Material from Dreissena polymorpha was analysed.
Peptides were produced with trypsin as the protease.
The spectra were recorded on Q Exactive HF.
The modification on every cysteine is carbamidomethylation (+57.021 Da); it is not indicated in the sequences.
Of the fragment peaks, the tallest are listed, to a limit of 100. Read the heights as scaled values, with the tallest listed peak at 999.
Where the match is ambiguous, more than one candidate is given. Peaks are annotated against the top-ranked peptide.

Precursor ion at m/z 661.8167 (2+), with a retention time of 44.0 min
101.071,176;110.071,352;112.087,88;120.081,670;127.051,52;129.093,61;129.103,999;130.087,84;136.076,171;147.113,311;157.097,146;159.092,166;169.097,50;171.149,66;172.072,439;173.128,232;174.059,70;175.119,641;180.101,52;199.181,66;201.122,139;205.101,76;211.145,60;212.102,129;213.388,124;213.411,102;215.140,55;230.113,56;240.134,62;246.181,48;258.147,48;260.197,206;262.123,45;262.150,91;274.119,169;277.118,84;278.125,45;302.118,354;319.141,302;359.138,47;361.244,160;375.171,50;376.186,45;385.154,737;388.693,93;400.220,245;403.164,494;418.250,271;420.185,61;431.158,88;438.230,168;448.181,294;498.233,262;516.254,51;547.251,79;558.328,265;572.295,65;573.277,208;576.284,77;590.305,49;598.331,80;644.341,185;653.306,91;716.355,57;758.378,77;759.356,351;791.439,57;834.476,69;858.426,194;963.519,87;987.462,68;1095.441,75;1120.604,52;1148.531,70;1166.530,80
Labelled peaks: y1 +R = 175.119, y3 +SR = 418.250, y5 +GD = 590.305, y6²⁺ +W = 388.693, y7²⁺ +V = 438.230, y9²⁺ +FE = 576.284, b2 +GN = 172.072, b3 +F = 319.141, b4 +E = 448.181, b5 +V = 547.251, b10 = 1148.531, y4-NH3 = 516.254, y5-H2O = 572.295, y5-NH3 = 573.277, y6-H2O = 758.378, y6-NH3 = 759.356, y7-NH3 = 858.426, y8-NH3 = 987.462, b3-NH3 = 302.118, b4-NH3 = 431.158, a4 = 420.185, p-NH3²⁺ = 653.306, WGD internal = 359.138, FEV internal = 376.186, imm. R-NH3 = 112.087, imm. F = 120.081, imm. W = 159.092
Top candidate: GNFEVWGDSRR
Probability: 99%
Mods: none | Cleavages seen: 7 of 10 | Observed mass: 1321.619 Da | Order not fixed by the main ion series: G1-N2, G7-D8, S9-R10